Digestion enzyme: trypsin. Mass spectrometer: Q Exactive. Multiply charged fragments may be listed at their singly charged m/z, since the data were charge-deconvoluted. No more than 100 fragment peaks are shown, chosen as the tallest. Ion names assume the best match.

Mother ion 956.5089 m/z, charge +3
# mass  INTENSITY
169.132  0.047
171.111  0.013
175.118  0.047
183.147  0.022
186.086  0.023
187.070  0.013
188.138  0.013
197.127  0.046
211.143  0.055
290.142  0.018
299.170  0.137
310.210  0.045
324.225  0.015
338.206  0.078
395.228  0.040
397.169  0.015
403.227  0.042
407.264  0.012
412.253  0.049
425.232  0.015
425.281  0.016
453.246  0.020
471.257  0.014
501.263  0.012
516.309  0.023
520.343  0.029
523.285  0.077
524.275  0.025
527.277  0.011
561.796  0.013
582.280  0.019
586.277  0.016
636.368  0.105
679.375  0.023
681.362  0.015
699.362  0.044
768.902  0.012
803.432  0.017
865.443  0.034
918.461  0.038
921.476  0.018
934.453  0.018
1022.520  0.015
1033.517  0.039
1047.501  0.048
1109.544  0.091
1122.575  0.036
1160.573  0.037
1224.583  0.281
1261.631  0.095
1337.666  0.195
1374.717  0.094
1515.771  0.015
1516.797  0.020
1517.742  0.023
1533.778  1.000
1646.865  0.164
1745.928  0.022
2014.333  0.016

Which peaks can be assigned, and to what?
y1: 175.12
y2: 290.14
y3: 403.23
y4: 516.31
y5: 679.38
y7: 921.48
y8: 1022.52
y9: 1109.54
y10: 1224.58
y11: 1337.67
y13: 1533.78
y14: 1646.87
y15: 1745.93
b3: 338.21
b4: 395.23
b5: 523.29
b6: 636.37
b9: 865.44
b12: 1122.58
y13-H2O: 1515.77
b10-H2O: 934.45
b11-H2O: 1033.52
a2: 197.13
a3: 310.21
internal LG: 171.11
internal LP-CO: 183.15
internal GQ: 186.09
internal LP: 211.14
internal LGQ: 299.17
internal ILGQ: 412.25

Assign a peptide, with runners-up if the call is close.
[Gln->pyro-Glu]-QILGQLDGGSVAVLPVIDSTNQYLLDR, secure

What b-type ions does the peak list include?
b3, b4, b5, b6, b9 and b12.

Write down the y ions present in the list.
y1, y2, y3, y4, y5, y7, y8, y9, y10, y11, y13, y14 and y15.